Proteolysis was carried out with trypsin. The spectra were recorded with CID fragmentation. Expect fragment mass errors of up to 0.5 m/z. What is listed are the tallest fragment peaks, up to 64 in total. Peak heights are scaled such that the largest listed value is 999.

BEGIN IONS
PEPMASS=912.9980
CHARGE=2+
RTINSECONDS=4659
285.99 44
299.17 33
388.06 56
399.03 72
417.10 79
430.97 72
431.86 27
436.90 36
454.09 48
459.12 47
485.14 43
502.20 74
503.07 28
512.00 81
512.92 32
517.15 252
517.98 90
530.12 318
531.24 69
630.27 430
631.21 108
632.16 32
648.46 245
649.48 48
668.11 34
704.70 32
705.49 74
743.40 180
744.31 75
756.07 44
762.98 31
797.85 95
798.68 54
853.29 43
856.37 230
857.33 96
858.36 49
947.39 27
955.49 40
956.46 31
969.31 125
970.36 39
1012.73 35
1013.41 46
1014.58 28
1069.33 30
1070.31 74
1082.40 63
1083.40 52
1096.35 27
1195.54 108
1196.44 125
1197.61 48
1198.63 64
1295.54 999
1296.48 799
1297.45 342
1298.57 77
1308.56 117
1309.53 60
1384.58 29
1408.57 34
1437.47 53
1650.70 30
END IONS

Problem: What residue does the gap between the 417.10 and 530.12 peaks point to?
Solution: It works out to 113.02, which fits leucine or isoleucine (L/I) (residue mass 113.08).

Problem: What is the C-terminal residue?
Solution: Residue: arginine (R).

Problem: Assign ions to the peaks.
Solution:
y3 388.06
y4 517.15
y5 630.27
y6 743.40
y7 856.37
y8 955.49
y11 1198.63
y12 1295.54
y12(2+) 648.46
y13(2+) 704.70
y15(2+) 797.85
b4 417.10
b5 530.12
b10 969.31
b11 1082.40
b12 1195.54
b13 1308.56
b16 1650.70
b4-H2O 399.03
b5-H2O 512.00
b9-NH3 853.29
a5 502.20
b5-H2O isotope 512.92
y4 isotope 517.98
b5 isotope 531.24
y5 isotope 631.21
y6 isotope 744.31
y7 isotope 857.33
y8 isotope 956.46
b10 isotope 970.36
b11 isotope 1083.40
y12 isotope 1296.48
b13 isotope 1309.53

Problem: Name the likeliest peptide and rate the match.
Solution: MVADLPEGGVLLLENVR
Certainty: 0.99
Also possible: none in contention

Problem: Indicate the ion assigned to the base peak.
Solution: Peak at m/z 1295.54, assigned y12: the last 12 residues (PEGGVLLLENVR), charge 1+.

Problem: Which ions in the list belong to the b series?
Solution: b4, b5, b10, b11, b12, b13 and b16.

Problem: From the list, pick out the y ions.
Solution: y3, y4, y5, y6, y7, y8, y11, y12, y13 and y15.

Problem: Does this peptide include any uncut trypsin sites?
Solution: Missed sites: 0.